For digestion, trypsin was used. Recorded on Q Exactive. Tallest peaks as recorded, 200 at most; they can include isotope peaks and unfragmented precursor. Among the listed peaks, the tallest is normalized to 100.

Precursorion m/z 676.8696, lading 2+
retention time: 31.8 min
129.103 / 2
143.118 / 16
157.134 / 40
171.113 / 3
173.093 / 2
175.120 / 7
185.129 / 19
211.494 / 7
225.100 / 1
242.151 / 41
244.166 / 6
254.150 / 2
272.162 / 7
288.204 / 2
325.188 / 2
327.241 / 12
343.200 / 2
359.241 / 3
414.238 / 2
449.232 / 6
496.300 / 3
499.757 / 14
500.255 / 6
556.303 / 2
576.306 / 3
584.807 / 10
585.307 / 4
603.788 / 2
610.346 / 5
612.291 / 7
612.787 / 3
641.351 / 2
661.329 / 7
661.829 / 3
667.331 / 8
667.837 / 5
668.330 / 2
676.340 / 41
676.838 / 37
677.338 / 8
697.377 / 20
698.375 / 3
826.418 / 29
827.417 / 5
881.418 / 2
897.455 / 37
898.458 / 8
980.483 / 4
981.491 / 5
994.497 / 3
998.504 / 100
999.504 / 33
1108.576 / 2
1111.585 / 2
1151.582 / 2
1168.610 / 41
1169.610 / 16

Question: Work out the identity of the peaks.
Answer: y1 (175.120) | y2 (288.204) | y3 (359.241) | y4 (496.300) | y5 (610.346) | y6 (697.377) | y7 (826.418) | y8 (897.455) | y8++ (449.232) | y9 (998.504) | y9++ (499.757) | y10 (1111.585) | y10++ (556.303) | y11 (1168.610) | y11++ (584.807) | y12++ (641.351) | b2 (185.129) | b3 (242.151) | b10 (994.497) | y11-NH3 (1151.582) | a2 (157.134) | IG-CO internal (143.118) | IG internal (171.113) | TA internal (173.093) | GIT-H2O internal (254.150) | GIT internal (272.162) | GITA internal (343.200) | y9++ iso1 (500.255) | y11++ iso1 (585.307) | y6 iso1 (698.375) | y7 iso1 (827.417) | y8 iso1 (898.458) | y9 iso1 (999.504) | y11 iso1 (1169.610)

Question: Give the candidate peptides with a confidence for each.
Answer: {"AIGITAESNHALR": 0.99}

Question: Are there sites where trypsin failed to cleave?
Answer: No missed cleavages.

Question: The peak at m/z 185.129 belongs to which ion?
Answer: Ion: b2. m/z: 185.129. Corresponds to the first 2 residues (AI), charge 1+.